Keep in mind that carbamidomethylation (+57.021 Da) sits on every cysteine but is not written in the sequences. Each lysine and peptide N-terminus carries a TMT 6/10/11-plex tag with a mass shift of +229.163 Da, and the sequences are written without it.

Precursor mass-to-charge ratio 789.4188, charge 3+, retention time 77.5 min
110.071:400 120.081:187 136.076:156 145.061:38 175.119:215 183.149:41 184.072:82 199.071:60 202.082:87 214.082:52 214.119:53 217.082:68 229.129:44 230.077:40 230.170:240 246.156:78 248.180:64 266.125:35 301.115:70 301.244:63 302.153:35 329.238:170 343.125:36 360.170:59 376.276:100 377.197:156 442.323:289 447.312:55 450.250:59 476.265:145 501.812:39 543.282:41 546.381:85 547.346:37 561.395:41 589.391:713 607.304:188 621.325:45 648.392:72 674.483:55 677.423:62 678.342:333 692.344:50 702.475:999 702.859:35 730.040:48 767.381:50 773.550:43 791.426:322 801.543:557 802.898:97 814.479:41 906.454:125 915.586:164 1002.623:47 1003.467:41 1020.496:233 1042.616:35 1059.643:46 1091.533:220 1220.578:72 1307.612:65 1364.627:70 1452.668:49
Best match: VIFLVNSGSEANDLAMVMAR
Assignment confidence: 0.99
PTMs: only the fixed ones
Elemental formula: C100[13C]4H173N26[15N]O31S2
Monoisotopic mass: 2365.2337 Da
Explained intensity: 79%
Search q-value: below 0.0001
Measured neutral mass: 2365.235 Da
Order not shown by the fragments: none
Fragment annotation:
120.081: imm(F)
145.061: SG internal
175.119: y1
184.072: NS-H2O internal
199.071: SE-H2O internal
202.082: NS internal
214.119: VN internal
217.082: SE internal
229.129: y2-NH3
230.077: ND internal
230.170: intact tag
246.156: y2
301.115: AND internal
301.244: a1
302.153: AMV internal
329.238: b1
360.170: y3-NH3
377.197: y3
442.323: b2
476.265: y4
561.395: a3
589.391: b3
607.304: y5
674.483: a4
678.342: y6
702.475: b4
773.550: a5
791.426: y7
801.543: b5
906.454: y8
915.586: b6
1002.623: b7
1003.467: y9-NH3
1020.496: y9
1042.616: b8-NH3
1059.643: b8
1091.533: y10
1220.578: y11
1307.612: y12
1364.627: y13
Apparently also in the isolation window: AFVTHGGANGVYEAIYHGIPMIGIPLFGEQHDNIAHMVAK (6+, m/z 789.75): y1 376.276, y2 447.312, y3 546.381, b3 547.346, b4 648.392, y4 677.423, y5 814.479

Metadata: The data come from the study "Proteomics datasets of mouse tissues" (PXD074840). The sample analysed here came from Mus musculus. Sample conditions: strain: C57BL/6N; sex: male and female mixed in TMT set. Protease used: trypsin. How were the spectra acquired? On Orbitrap Exploris 240, using HCD.